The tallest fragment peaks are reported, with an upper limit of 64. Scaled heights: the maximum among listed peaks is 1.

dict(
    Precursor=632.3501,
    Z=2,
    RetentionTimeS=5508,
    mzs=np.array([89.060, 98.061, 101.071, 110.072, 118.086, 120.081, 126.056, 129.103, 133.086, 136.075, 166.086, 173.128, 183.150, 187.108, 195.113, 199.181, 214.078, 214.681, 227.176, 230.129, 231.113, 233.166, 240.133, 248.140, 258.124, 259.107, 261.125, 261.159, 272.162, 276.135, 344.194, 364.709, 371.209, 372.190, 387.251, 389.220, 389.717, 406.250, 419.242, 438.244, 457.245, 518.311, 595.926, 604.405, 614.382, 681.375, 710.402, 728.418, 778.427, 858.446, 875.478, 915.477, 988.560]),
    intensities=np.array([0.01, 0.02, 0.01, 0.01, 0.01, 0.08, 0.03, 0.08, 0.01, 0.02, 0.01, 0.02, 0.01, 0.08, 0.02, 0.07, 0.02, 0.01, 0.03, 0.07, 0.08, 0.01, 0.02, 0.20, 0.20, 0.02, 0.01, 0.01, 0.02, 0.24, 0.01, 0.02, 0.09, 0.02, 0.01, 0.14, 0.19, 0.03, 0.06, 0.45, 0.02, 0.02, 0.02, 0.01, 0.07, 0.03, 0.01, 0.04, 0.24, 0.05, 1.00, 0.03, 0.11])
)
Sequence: QFIPPYVPRF
Probability: 99%
Formula: C64H90N14O13 | Monoisotopic mass: 1262.6812 Da | Explained intensity: 80% | Cleavages seen: 7 of 9 | Protein: Epidermal growth factor receptor kinase substrate 8 (EPS8, Q12929) | Location: 424-433 | Species: Homo sapiens
Peaks accounted for: [(101.071, "a1"), (120.081, "imm. F"), (136.075, "imm. Y"), (166.086, "y1"), (195.113, "internal-PP"), (233.166, "internal-FI-CO"), (248.140, "a2"), (258.124, "b2-H2O"), (259.107, "b2-NH3"), (261.125, "internal-PY"), (261.159, "internal-FI"), (276.135, "b2"), (371.209, "b3-H2O"), (372.190, "b3-NH3"), (389.220, "b3"), (389.717, "y6^2"), (419.242, "y3"), (438.244, "y7^2"), (457.245, "internal-PPYV"), (518.311, "y4"), (681.375, "y5"), (710.402, "internal-PPYVPR"), (778.427, "y6"), (858.446, "y7-NH3"), (875.478, "y7"), (988.560, "y8")]

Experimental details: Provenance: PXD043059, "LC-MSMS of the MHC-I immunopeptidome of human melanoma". The biological material was derived from Homo sapiens. Recorded for this sample: extract: MHC class I immunoprecipitated peptides. No protease step here; the peptides were measured undigested. Measured on orbitrap.